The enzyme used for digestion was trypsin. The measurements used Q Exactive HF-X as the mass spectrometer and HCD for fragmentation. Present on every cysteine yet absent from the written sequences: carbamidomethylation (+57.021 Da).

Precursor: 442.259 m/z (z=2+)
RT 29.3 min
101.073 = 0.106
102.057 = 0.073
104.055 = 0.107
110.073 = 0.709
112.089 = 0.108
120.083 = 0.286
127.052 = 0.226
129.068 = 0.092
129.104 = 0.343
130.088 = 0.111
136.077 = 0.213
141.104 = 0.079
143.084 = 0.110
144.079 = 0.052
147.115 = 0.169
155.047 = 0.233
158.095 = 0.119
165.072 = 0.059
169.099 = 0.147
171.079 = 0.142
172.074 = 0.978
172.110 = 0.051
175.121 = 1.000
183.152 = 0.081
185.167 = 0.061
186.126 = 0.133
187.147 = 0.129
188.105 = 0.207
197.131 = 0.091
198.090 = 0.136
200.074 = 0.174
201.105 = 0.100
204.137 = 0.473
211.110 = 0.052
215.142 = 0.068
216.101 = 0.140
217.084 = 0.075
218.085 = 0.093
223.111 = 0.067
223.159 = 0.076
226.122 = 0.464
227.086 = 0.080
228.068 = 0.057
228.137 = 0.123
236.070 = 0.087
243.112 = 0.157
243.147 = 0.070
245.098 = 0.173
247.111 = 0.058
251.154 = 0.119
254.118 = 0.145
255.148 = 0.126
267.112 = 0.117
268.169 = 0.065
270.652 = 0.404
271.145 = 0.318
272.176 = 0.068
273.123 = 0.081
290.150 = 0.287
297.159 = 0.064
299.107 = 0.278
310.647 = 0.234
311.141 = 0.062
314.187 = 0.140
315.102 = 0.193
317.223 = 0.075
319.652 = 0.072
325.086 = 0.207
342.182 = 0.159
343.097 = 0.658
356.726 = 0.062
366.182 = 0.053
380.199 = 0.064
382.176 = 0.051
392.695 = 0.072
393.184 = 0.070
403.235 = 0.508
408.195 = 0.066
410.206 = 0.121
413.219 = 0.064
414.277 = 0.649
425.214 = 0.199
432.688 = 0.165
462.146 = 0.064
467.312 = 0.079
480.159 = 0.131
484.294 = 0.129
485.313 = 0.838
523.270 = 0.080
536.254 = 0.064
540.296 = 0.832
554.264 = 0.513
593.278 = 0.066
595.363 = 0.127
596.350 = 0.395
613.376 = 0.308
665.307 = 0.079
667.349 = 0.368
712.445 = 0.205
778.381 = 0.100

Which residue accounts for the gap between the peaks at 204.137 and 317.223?
Gap: 113.086 | Match: leucine or isoleucine (L/I) | Residue mass: 113.084

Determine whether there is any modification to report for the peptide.
No, nothing to report.

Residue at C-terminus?
Lysine, i.e. K.

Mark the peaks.
| m/z | ion |
|---|---|
| 147.12 | y1+ |
| 204.14 | y2+ |
| 317.22 | y3+ |
| 414.28 | y4+ |
| 485.31 | y5+ |
| 613.38 | y6+ |
| 712.45 | y7+ |
| 356.73 | y7++ |
| 172.07 | b2+ |
| 271.15 | b3+ |
| 129.10 | y1-H2O+ |
| 130.09 | y1-NH3+ |
| 186.13 | y2-H2O+ |
| 596.35 | y6-NH3+ |
| 155.05 | b2-NH3+ |
| 254.12 | b3-NH3+ |
| 382.18 | b4-NH3+ |
| 144.08 | a2+ |
| 243.15 | a3+ |
| 268.17 | PIG internal |
| 297.16 | QAP internal |
| 342.18 | NVQ internal |
| 413.22 | NVQA internal |
| 101.07 | immonium Q |

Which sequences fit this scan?
GNVQAPIGK
Estimated probability: 99%
Not ruled out: none in contention

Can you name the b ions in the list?
b2 and b3.

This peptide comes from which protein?
Large ribosomal subunit protein uL1 (rplA, A0AAW8RDA6, Carnobacterium divergens), residues 169 to 177 (shared; other genes: 1).